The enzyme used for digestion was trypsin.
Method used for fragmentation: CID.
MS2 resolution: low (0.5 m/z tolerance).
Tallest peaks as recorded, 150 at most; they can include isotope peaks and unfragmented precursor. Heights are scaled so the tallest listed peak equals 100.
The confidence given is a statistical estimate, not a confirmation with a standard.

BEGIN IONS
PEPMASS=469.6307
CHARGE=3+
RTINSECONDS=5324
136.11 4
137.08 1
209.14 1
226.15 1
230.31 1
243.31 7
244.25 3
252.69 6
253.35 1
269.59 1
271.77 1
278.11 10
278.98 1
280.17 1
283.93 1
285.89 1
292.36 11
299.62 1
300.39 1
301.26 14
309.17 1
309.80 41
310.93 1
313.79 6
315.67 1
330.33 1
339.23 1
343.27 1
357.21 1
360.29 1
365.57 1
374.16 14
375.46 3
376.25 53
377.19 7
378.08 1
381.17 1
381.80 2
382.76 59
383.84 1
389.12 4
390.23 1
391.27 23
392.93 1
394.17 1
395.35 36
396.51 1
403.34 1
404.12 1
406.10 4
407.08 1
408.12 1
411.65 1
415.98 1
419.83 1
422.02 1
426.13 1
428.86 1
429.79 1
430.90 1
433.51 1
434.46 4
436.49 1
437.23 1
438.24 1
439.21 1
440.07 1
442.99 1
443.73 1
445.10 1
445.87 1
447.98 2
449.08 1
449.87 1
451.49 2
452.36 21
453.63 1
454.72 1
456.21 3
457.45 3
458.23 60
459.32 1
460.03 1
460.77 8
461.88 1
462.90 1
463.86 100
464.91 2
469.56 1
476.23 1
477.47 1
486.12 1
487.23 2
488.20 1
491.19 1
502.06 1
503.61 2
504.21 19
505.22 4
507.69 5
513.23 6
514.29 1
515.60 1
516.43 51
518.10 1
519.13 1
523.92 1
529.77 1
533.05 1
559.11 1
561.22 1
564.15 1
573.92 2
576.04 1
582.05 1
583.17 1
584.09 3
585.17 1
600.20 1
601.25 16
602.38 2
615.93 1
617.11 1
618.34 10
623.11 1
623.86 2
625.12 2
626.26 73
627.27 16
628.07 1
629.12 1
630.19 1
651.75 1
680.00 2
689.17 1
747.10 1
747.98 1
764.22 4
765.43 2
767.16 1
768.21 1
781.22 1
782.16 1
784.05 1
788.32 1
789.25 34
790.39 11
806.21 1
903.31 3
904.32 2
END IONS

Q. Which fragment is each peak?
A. y1 +K(+229.16) at 376.25, y2 +Q at 504.21, y2++ at 252.69, y3 +N at 618.34, y3++ at 309.80, y4++ +Y at 391.27, y5++ +L at 447.98, b2 +(+229.16)-LI at 456.21, b3 +G at 513.23, b4 +L at 626.26, b4++ at 313.79, b5 +Y at 789.25, b5++ at 395.35, b6 +N at 903.31, b6++ at 452.36, b7++ +Q at 516.43, y2-NH3 at 487.23, y3-NH3 at 601.25, precursor-H2O+++ at 463.86, imm. Y at 136.11, y1 isotope at 377.19, y2-NH3 isotope at 488.20, y2 isotope at 505.22, b3 isotope at 514.29, y3-NH3 isotope at 602.38, b4 isotope at 627.27, b5 isotope at 790.39, b6 isotope at 904.32

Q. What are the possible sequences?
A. (+229.16)-LIGLYNQK(+229.16), 99%

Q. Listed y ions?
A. y1, y2, y3, y4 and y5.

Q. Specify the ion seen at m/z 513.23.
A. m/z 513.23 is b3: the first 3 residues (LIG), charge 1+.

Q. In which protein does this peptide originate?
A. Synaptic vesicle membrane protein VAT-1 homolog-like (Vat1l, Q80TB8), residues 336 to 343 (shared; other genes: 1).